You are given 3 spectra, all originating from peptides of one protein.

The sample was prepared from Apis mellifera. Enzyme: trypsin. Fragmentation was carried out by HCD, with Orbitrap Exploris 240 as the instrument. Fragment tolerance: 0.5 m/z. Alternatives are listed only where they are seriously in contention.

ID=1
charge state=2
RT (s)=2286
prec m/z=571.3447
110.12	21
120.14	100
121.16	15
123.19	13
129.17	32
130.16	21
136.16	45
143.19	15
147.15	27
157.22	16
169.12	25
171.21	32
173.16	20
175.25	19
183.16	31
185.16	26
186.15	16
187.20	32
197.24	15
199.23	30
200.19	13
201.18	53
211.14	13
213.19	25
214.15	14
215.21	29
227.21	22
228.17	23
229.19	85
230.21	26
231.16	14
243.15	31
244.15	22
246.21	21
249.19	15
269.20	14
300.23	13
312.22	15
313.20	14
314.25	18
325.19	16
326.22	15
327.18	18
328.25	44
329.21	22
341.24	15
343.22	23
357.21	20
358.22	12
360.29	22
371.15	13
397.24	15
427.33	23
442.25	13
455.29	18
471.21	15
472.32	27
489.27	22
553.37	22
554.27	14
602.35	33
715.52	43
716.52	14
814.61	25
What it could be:
* IDVVLLENVK: confident
Marked peaks: 129.17 is y1-H2O | 147.15 is y1 | 201.18 is a2 | 211.14 is b2-H2O | 229.19 is b2 | 246.21 is y2 | 300.23 is a3 | 328.25 is b3 | 343.22 is y3-NH3 | 360.29 is y3 | 427.33 is b4 | 472.32 is y4-NH3 | 489.27 is y4 | 602.35 is y5 | 715.52 is y6 | 716.52 is y6 iso1 | 814.61 is y7

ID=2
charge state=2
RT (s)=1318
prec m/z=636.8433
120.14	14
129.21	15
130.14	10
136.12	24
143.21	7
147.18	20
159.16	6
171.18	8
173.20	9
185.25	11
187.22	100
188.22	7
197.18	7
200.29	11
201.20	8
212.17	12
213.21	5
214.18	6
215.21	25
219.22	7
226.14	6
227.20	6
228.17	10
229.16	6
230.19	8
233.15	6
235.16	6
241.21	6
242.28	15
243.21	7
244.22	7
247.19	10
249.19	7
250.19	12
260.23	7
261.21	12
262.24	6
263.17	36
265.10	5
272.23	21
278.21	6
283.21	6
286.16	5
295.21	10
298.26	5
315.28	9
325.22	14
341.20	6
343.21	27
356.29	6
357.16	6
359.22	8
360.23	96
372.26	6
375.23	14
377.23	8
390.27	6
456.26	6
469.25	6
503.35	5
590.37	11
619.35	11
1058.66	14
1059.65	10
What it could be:
* TISGPNLSIENK: confident
Marked peaks: 129.21 is y1-H2O | 147.18 is y1 | 187.22 is a2 | 197.18 is b2-H2O | 215.21 is b2 | 244.22 is y2-NH3 | 261.21 is y2 | 341.20 is b4-H2O | 343.21 is y6-H2O^2 | 359.22 is b4 | 372.26 is y3-H2O | 390.27 is y3 | 456.26 is b5 | 503.35 is y4 | 590.37 is y5 | 1058.66 is y10 | 1059.65 is y10 iso1

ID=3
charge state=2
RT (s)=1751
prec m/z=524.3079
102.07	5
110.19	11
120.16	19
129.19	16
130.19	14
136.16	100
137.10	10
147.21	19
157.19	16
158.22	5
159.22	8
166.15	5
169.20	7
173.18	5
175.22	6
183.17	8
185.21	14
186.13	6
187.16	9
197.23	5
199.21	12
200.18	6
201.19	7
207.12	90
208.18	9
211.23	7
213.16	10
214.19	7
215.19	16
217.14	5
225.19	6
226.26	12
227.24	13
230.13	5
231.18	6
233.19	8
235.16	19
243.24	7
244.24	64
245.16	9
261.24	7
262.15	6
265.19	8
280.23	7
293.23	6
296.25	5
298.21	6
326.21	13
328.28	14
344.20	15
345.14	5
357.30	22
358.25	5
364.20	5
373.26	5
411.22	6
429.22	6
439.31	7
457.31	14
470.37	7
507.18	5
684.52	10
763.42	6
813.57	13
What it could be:
* AYETLILPK: confident
Marked peaks: 129.19 is y1-H2O | 136.16 is imm(Y) | 147.21 is y1 | 207.12 is a2 | 217.14 is b2-H2O | 226.26 is y2-H2O | 227.24 is y2-NH3 | 235.16 is b2 | 244.24 is y2 | 357.30 is y3 | 358.25 is y3 iso1 | 364.20 is b3 | 470.37 is y4 | 684.52 is y6 | 813.57 is y7

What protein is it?
Large ribosomal subunit protein bL9m (725866, A0A7M7FYS0).

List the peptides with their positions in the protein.
IDVVLLENVK (75-84), AYETLILPK (100-108), TISGPNLSIENK (191-202).

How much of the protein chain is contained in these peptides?
The covered part amounts to 31 of 271 residues (11%).